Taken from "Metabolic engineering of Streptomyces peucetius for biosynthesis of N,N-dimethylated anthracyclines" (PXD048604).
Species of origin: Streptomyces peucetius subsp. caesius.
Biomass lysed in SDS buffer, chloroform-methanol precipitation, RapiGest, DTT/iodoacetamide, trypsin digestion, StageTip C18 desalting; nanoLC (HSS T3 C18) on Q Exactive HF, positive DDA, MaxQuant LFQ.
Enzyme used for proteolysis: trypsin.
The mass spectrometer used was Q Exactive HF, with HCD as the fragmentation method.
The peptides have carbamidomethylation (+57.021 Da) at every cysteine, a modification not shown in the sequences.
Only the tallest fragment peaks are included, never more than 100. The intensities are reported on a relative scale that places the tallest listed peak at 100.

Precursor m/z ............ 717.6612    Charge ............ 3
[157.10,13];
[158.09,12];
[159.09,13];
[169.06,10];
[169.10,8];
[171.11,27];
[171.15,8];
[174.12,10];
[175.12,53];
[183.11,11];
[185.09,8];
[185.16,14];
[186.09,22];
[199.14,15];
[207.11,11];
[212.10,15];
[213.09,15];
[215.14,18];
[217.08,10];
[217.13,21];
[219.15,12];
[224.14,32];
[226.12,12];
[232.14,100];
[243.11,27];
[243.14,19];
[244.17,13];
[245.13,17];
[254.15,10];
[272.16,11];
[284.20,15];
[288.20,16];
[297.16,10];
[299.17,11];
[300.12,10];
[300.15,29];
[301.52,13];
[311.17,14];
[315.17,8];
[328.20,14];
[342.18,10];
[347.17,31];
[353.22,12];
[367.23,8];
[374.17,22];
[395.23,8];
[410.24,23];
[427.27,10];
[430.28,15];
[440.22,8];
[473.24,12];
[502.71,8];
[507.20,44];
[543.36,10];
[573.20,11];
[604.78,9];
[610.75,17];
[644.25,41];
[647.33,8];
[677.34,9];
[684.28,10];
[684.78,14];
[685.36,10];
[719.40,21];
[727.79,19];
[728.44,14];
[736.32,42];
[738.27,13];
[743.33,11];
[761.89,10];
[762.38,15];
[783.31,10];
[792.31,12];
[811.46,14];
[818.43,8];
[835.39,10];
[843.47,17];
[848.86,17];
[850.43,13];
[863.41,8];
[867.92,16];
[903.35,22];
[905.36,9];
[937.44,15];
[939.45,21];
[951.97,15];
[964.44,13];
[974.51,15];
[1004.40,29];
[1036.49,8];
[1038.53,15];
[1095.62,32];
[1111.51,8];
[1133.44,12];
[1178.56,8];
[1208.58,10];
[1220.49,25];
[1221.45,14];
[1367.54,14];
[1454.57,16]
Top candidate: VGQGLLESFSETCVHCN[+0.9840]GR
Reliability: very strong
PTMs: deamidation on N17; Chemical formula: C88H139N27O32S2; Mass error: +4.5 ppm; Matched intensity: 36%; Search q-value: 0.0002; From protein: Rne/Rng family ribonuclease (OGH68_11815, A0ABY6I5J3); Protein positions: 1051-1069
Peak identities: 157.10 b2, 158.09 y1-17, 175.12 y1, 232.14 y2, 243.11 GQG internal, 284.20 GLL internal, 299.17 QGL internal, 342.18 b4, 347.17 y3, 502.71 y8(2+), 507.20 y4, 610.75 y10(2+), 644.25 y5, 684.28 y11(2+), 684.78 y11(2+) iso1, 727.79 y12(2+), 743.33 y6, 783.31 y13-18(2+), 792.31 y13(2+), 848.86 y14(2+), 903.35 y7, 1004.40 y8, 1133.44 y9, 1220.49 y10, 1367.54 y11, 1454.57 y12